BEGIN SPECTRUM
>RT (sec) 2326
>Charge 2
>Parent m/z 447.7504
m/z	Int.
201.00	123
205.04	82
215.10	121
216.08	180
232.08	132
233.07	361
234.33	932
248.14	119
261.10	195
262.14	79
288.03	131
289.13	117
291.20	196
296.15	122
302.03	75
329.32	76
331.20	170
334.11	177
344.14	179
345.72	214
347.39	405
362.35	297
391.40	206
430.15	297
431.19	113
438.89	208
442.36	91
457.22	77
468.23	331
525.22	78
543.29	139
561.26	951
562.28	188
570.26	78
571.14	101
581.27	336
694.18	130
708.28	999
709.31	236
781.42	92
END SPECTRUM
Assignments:
234.33  y2
347.39  y3
561.26  y5
708.28  y6
334.11  b3
329.32  y3-H2O
543.29  y5-H2O
438.89  prec-H2O++
562.28  y5 iso1
709.31  y6 iso1
First choice: DAFLTLSK, probability 90%
Modified residues: none
Elemental formula: C41H67N9O13
Theoretical neutral mass: 893.4858 Da
Intensity explained: 47%
Cleavages seen: 4 of 7
Protein match: Uncharacterized protein YhzC (yhzC, O31594)
Taxon: Bacillus subtilis
Order not shown by the fragments: D1-A2, L4-T5, S7-K8

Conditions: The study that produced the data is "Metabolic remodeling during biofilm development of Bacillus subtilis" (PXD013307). The material is from Bacillus subtilis subsp. subtilis NCIB 3610 = ATCC 6051 = DSM 10. Protease for the digest: trypsin. Fragmentation method: HCD. Expect fragment mass errors of up to 0.5 m/z.